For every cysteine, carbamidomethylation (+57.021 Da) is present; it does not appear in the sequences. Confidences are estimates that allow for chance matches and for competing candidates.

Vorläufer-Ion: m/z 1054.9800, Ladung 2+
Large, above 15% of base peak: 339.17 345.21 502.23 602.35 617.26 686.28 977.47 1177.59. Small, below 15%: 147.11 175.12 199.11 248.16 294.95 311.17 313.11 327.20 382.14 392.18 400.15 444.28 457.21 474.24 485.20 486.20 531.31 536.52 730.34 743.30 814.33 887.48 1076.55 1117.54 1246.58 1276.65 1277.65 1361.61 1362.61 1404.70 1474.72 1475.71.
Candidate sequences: {"Q(deam)NLYDLDEDDDGIASVPTK": "80%", "QNLYDLDEDDDGIASVPTK with an M+1 precursor": "10%", "QN(deam)LYDLDEDDDGIASVPTK": "5%"}
Protein: Polymerase delta-interacting protein 3 (POLDIP3, Q9BY77) | Observed mass: 2107.945 Da
Ions assigned (best match):
* 147.11 = y1
* 199.11 = internal PT
* 248.16 = y2
* 327.20 = y3-H2O
* 339.17 = b3-H2O
* 345.21 = y3
* 392.18 = internal LYD
* 444.28 = y4
* 502.23 = b4-H2O
* 531.31 = y5
* 602.35 = y6
* 617.26 = b5-H2O
* 730.34 = b6-H2O
* 887.48 = y9
* 1117.54 = y11
* 1246.58 = y12
* 1361.61 = y13
* 1362.61 = y13 M+1

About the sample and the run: The origin of the sample is Homo sapiens. Proteolysis was carried out with trypsin. Note that fragmentation was by HCD.